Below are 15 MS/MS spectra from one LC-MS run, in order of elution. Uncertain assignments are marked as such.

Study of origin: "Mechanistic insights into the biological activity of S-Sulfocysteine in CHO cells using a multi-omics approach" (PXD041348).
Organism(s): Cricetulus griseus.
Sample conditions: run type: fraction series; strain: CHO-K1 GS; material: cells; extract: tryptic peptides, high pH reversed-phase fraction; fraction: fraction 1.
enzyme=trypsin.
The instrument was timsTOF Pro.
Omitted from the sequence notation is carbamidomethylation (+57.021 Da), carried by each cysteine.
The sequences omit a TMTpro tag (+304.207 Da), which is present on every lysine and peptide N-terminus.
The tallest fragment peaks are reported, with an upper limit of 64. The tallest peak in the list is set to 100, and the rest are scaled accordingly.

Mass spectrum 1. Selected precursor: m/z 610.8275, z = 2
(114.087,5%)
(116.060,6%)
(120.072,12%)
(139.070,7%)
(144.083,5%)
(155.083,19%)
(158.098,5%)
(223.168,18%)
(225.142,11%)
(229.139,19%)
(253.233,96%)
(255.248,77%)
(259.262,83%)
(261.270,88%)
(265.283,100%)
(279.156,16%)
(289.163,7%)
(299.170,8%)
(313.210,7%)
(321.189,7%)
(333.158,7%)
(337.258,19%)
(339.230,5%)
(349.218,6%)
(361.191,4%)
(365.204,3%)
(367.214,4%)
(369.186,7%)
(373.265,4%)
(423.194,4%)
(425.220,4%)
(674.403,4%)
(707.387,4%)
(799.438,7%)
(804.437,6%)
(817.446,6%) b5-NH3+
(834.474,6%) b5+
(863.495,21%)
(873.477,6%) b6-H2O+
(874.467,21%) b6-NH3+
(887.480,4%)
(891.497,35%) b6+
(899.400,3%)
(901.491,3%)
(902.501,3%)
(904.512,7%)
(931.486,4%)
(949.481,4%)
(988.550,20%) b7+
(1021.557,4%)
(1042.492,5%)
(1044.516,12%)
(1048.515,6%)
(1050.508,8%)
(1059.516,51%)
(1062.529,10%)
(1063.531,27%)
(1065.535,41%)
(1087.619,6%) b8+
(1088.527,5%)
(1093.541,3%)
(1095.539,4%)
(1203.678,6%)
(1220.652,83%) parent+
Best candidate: RQTSGGPVD (confidence 0.40)

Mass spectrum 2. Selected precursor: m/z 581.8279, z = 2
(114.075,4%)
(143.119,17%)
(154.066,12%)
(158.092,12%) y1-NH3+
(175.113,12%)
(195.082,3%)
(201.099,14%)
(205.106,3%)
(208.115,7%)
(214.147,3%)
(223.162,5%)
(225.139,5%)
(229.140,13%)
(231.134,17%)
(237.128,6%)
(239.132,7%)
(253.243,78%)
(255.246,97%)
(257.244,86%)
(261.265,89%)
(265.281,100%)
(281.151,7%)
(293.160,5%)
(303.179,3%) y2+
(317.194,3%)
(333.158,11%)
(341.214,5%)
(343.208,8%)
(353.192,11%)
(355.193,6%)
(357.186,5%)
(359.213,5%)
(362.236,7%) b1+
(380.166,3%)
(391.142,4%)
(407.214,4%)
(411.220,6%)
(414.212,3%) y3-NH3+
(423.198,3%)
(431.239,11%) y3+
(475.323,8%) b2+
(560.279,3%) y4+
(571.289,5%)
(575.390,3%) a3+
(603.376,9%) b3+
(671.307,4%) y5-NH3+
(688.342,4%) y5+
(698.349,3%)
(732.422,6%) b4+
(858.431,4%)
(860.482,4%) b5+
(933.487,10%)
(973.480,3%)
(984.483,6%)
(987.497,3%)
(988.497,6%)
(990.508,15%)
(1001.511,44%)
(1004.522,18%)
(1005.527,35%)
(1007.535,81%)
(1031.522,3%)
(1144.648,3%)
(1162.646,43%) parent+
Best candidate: GIQEQQR (confidence 0.50)

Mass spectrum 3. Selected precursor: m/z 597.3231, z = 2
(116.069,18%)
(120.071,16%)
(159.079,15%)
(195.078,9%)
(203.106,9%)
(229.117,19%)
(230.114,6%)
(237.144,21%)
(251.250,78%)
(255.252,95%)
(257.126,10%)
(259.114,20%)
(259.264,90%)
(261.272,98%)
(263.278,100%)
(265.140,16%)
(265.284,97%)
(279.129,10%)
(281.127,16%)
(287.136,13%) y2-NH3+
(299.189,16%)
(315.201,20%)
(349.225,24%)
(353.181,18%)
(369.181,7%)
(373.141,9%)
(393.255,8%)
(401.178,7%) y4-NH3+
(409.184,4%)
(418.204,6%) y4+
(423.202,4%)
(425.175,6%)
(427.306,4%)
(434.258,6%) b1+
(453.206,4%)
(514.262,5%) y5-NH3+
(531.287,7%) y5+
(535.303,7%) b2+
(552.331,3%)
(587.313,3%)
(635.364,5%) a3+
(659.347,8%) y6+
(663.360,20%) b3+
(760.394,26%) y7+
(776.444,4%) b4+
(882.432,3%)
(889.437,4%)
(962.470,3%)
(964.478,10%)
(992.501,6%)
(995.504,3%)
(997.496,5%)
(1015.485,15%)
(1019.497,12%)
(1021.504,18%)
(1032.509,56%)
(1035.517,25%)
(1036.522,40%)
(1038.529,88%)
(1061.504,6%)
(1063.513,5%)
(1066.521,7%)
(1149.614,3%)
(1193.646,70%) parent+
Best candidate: ETQIGGER (confidence 0.65)

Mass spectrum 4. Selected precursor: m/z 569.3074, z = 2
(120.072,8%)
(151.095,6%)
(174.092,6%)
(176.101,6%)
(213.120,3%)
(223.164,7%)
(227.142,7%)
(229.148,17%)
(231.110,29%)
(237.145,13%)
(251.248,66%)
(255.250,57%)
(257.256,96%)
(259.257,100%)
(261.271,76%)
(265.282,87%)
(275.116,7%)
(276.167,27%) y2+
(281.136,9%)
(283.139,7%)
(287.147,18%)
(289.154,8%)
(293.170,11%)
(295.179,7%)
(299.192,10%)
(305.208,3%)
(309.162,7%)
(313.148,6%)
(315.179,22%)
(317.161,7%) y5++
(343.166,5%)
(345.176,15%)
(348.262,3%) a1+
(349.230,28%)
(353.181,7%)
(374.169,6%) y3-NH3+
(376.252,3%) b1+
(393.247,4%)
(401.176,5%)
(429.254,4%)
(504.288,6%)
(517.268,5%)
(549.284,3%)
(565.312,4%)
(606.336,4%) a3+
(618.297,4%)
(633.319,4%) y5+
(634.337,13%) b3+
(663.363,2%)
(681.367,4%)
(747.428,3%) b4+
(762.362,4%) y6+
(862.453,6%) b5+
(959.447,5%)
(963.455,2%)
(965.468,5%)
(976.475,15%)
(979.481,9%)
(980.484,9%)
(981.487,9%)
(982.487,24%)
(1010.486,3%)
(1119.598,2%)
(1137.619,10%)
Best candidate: AEELDTR (confidence 0.45) / AEEIESR (confidence 0.15)

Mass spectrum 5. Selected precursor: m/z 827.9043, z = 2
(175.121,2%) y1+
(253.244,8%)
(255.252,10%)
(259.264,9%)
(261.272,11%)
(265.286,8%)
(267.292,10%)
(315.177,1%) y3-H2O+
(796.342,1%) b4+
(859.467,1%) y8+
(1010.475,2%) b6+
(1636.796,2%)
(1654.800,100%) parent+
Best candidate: CSEDTIPSQGTR (confidence 0.90)

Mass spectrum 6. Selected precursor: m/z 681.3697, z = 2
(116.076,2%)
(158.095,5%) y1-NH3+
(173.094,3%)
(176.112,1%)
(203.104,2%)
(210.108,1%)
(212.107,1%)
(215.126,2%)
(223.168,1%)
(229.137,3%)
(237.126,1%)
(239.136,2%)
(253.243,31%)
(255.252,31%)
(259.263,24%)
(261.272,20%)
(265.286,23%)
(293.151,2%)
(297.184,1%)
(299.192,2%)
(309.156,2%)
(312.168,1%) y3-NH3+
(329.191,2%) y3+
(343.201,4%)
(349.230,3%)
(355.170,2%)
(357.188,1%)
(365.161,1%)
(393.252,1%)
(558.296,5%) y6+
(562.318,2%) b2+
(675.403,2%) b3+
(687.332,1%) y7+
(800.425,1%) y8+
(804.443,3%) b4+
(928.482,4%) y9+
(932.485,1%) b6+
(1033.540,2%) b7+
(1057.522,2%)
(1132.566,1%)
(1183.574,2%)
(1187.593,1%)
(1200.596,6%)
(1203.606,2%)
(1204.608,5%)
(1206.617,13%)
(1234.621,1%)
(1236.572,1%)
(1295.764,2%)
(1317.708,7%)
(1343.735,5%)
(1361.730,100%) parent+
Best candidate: EQIEAGTPGR (confidence 0.90)

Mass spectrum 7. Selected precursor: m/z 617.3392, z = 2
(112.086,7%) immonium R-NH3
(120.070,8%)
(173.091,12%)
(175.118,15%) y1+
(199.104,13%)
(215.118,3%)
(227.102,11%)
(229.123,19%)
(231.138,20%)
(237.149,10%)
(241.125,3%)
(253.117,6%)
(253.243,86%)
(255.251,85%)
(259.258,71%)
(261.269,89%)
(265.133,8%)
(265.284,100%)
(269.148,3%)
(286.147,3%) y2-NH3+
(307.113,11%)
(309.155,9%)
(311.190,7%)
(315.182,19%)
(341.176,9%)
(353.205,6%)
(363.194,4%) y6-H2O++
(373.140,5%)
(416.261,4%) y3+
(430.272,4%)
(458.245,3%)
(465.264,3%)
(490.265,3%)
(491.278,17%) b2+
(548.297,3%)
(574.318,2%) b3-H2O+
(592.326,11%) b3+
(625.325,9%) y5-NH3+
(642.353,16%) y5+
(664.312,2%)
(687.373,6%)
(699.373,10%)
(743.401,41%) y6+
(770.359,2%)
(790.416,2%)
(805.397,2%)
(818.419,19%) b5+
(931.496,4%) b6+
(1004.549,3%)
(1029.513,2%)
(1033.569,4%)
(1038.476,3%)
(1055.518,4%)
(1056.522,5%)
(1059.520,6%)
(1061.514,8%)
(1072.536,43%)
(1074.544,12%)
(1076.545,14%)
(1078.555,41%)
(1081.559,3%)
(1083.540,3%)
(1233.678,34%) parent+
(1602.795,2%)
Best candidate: ADTPELQR (confidence 0.70)

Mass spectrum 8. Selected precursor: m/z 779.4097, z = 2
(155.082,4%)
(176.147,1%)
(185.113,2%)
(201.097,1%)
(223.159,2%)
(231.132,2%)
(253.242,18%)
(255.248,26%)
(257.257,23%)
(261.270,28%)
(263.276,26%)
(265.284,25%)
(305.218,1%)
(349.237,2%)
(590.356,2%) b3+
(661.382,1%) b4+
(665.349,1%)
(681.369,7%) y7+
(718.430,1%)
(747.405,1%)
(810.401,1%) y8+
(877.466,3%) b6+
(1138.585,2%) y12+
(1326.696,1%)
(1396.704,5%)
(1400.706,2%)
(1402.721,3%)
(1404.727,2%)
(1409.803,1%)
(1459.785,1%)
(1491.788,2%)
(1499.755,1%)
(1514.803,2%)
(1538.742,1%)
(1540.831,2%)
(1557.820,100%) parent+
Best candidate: N[Deamidated]GLASEPGPTGPR (confidence 0.75)

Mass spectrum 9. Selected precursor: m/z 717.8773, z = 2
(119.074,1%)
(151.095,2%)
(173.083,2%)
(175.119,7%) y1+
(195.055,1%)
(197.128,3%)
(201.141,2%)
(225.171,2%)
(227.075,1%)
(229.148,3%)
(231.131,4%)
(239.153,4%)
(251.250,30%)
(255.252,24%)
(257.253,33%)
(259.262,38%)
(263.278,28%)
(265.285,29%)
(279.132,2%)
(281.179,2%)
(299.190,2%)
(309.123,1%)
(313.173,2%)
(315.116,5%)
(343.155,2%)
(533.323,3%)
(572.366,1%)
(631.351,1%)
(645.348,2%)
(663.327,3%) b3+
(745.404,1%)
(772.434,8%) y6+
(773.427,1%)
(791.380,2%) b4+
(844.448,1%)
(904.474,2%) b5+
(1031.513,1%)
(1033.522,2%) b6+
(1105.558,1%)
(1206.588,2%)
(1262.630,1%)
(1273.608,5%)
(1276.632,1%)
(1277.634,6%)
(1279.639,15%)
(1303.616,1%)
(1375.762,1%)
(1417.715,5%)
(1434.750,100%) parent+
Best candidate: ENDQIENLR (confidence 0.70)

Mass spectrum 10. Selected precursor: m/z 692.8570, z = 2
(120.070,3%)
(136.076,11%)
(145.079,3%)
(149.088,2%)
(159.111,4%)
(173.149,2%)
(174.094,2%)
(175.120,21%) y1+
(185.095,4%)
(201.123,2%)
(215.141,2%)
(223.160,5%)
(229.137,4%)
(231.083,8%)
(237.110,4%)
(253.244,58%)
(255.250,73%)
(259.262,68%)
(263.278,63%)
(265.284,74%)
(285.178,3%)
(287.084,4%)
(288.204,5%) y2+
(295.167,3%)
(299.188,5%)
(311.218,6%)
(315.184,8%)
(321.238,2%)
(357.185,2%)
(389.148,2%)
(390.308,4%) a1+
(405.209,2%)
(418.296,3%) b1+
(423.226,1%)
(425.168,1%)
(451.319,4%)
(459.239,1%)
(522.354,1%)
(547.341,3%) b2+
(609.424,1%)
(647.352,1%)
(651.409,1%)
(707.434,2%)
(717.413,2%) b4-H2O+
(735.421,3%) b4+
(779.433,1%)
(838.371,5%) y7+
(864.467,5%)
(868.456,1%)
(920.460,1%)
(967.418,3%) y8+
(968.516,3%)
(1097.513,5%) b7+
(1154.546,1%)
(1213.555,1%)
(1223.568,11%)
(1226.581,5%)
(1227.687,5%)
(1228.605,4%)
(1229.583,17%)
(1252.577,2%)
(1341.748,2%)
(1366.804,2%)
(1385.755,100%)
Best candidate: LETSCSDIR (confidence 0.65)

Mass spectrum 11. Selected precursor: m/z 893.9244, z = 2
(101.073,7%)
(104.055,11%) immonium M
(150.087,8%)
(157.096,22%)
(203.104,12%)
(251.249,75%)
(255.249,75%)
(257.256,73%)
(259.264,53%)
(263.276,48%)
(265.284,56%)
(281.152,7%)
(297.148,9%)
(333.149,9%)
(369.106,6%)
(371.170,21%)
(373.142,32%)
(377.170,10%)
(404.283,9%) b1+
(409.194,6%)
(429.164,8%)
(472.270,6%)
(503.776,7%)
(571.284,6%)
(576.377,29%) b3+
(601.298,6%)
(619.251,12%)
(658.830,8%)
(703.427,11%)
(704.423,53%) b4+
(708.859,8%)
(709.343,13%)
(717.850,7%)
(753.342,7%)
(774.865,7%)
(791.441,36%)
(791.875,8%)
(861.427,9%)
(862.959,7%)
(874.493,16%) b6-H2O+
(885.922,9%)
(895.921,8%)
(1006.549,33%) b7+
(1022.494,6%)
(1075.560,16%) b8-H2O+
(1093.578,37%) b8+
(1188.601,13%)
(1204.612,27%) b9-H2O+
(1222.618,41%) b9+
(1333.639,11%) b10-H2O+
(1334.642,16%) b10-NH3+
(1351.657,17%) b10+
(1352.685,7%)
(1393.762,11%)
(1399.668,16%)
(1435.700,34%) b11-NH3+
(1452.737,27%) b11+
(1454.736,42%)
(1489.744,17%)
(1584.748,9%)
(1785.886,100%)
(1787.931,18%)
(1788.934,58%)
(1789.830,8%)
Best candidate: VTAQSTNSEETMQG (confidence 0.99)

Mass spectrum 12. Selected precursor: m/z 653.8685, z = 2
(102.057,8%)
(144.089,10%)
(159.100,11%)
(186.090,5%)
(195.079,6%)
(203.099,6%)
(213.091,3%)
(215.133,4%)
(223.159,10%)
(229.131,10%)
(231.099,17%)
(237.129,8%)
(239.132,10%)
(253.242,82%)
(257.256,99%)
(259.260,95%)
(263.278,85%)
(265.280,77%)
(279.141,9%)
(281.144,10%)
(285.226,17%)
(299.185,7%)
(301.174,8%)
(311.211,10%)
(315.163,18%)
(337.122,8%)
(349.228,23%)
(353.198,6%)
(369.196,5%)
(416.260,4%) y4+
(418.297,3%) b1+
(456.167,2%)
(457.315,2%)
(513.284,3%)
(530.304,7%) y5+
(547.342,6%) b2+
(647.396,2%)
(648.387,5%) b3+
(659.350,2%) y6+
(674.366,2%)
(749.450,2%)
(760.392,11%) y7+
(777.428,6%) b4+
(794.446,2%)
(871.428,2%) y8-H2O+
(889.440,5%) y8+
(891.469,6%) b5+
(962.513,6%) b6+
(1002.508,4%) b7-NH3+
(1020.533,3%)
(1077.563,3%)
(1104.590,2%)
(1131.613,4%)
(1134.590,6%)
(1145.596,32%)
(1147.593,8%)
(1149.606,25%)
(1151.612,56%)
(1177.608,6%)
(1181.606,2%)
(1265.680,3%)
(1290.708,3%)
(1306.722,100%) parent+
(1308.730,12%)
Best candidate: LETENAGLR (confidence 0.90)

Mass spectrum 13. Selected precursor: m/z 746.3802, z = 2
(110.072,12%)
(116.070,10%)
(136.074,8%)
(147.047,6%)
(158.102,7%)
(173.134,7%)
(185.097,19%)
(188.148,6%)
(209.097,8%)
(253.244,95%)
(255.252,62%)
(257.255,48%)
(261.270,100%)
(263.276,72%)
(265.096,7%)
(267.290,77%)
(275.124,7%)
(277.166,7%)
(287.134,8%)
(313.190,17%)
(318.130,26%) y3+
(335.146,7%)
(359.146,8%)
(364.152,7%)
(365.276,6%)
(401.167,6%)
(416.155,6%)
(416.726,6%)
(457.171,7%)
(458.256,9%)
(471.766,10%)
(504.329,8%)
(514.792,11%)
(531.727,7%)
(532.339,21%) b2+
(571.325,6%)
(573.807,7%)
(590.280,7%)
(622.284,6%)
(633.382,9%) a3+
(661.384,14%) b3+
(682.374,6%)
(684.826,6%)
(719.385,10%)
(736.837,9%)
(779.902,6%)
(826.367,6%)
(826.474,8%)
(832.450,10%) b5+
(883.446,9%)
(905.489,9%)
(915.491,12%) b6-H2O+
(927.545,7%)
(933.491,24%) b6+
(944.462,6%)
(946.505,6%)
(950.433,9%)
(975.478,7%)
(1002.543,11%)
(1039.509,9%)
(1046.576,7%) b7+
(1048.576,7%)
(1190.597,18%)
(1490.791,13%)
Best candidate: NLENGTLQPSD (confidence 0.75)

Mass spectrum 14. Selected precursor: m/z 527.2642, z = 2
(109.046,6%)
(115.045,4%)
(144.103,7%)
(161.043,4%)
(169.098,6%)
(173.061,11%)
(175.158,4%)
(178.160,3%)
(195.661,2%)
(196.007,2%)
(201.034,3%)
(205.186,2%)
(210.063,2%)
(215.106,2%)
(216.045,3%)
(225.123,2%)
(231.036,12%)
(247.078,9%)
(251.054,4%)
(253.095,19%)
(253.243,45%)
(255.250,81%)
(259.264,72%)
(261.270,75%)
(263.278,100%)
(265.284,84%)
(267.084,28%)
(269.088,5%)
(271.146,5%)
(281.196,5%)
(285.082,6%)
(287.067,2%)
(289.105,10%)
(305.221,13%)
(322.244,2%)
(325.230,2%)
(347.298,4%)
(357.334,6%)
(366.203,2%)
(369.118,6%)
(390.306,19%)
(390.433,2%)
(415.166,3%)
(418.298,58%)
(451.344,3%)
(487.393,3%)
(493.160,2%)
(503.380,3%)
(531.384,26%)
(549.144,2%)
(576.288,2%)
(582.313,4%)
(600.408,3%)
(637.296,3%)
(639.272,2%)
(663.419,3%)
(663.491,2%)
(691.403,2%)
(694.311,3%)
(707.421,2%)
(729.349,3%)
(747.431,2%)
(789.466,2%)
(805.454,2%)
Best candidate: unknown

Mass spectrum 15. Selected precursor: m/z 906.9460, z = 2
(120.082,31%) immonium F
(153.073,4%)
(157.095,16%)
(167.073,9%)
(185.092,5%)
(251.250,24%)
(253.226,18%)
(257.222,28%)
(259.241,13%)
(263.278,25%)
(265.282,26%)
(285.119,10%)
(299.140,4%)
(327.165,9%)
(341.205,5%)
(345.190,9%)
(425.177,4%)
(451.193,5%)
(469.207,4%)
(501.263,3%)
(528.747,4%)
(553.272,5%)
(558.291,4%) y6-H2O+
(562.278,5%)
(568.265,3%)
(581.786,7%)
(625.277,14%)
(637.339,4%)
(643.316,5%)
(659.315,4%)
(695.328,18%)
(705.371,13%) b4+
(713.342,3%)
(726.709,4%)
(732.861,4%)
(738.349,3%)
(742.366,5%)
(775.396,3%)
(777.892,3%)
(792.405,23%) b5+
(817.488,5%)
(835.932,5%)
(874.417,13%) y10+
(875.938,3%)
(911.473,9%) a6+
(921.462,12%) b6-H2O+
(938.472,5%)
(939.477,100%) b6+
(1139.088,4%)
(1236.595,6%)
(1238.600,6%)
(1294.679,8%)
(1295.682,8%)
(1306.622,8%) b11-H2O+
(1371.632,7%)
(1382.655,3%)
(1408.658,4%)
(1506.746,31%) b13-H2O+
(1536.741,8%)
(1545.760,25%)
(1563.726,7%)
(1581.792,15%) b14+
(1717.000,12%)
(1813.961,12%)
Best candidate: VEDGSFPSGGSTVGVN (confidence 0.75)